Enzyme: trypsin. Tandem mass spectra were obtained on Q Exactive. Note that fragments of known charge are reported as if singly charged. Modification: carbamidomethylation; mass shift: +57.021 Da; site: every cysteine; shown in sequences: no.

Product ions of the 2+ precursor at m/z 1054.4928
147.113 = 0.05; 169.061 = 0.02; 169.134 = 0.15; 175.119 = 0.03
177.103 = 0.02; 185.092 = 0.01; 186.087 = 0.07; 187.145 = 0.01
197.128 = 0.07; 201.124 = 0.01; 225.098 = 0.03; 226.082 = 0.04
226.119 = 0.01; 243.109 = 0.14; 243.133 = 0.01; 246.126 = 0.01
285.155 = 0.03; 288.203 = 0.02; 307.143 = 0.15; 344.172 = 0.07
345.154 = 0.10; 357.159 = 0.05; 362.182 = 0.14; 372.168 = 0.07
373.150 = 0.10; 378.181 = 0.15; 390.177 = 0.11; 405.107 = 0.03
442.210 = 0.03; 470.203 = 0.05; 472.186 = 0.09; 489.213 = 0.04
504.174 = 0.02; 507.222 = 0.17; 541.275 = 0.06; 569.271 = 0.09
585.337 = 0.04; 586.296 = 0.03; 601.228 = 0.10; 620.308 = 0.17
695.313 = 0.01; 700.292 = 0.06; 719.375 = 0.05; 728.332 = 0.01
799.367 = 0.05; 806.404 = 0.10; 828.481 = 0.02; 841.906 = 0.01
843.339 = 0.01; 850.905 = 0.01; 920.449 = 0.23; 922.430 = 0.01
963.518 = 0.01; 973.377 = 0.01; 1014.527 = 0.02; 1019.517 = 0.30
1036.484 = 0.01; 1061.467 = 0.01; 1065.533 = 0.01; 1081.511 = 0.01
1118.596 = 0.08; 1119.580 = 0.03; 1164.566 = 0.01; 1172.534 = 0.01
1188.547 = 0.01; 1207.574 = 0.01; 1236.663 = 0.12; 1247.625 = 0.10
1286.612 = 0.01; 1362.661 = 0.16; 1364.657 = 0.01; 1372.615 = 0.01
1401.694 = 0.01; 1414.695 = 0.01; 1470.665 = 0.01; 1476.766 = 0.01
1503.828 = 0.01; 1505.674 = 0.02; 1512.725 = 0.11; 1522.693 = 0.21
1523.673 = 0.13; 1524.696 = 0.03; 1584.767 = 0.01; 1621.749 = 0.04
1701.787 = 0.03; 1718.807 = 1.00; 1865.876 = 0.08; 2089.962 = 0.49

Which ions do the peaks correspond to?
147.11 -> y1, 169.06 -> b2-NH3, 169.13 -> internal-PV-CO, 186.09 -> b2, 197.13 -> internal-PV, 225.10 -> b3-H2O, 226.08 -> b3-NH3, 243.11 -> b3, 243.13 -> internal-IE, 307.14 -> y2, 357.16 -> internal-PVC, 362.18 -> a4, 372.17 -> b4-H2O, 373.15 -> b4-NH3, 378.18 -> y3, 390.18 -> b4, 405.11 -> internal-CDE, 470.20 -> b5-NH3, 472.19 -> internal-PVCD, 489.21 -> y4-H2O, 504.17 -> internal-VCDE, 507.22 -> y4, 569.27 -> b6-NH3, 586.30 -> b6, 601.23 -> internal-PVCDE, 620.31 -> y5, 700.29 -> internal-PVCDEV, 719.38 -> y6, 806.40 -> y7, 843.34 -> b8-H2O, 850.91 -> y15-H2O++, 920.45 -> y8, 973.38 -> b9-NH3, 1019.52 -> y9, 1118.60 -> y10, 1247.63 -> y11, 1362.66 -> y12, 1470.67 -> b14-H2O, 1505.67 -> y13-NH3, 1522.69 -> y13, 1621.75 -> y14, 1701.79 -> y15-NH3, 1718.81 -> y15, 1865.88 -> y16

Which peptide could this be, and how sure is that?
QGGFPVCDEVVNSVIEACK
P(correct): 99%

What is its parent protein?
Migration and invasion enhancer 1 (NEMVEDRAFT_v1g202288, A7RUC6), residues 76 to 94.

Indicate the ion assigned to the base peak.
At m/z 1718.807 the ion is y15, which denotes the last 15 residues (PVCDEVVNSVIEACK), charge 1+.

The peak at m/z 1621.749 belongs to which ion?
Identity of m/z 1621.749: y14 - the last 14 residues (VCDEVVNSVIEACK), charge 1+.